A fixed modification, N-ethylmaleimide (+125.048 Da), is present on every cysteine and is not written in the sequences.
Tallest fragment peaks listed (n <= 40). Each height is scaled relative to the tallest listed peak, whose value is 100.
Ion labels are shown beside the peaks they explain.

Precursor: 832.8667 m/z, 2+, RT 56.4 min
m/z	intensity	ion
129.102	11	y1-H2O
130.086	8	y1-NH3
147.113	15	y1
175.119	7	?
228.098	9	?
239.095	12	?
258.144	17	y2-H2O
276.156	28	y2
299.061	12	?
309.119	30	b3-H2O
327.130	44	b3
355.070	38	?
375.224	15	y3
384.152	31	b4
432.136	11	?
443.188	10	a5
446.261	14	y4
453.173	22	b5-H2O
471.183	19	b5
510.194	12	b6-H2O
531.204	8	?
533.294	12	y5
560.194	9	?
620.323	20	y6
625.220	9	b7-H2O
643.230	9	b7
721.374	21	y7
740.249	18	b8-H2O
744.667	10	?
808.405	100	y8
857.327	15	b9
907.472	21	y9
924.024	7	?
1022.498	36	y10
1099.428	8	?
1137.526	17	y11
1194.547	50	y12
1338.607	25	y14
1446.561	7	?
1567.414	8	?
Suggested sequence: [Gln->pyro-Glu]-QSQGSGDDVSTSSAVEK
Assignment confidence: confident
Mods: cyclisation to pyroglutamate on the N-terminus; Elemental formula: C65H105N19O32; Calculated monoisotopic mass: 1663.7173 Da; Mass error: +0.9 ppm; Explained intensity: 81%; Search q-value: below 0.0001; Source protein: E1 ubiquitin-activating enzyme (Uba1, Q8T0L3); Position in protein: 110-126; Protein's organism: Drosophila melanogaster

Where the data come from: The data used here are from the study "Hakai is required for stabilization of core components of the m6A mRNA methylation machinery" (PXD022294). The sample was obtained from Drosophila melanogaster. The sample: strain: S2R+; material: cells; genotype: control knockdown (lacZ dsRNA). Cleavage enzyme: trypsin. The instrument in this experiment was Q Exactive Plus; ions were fragmented by HCD.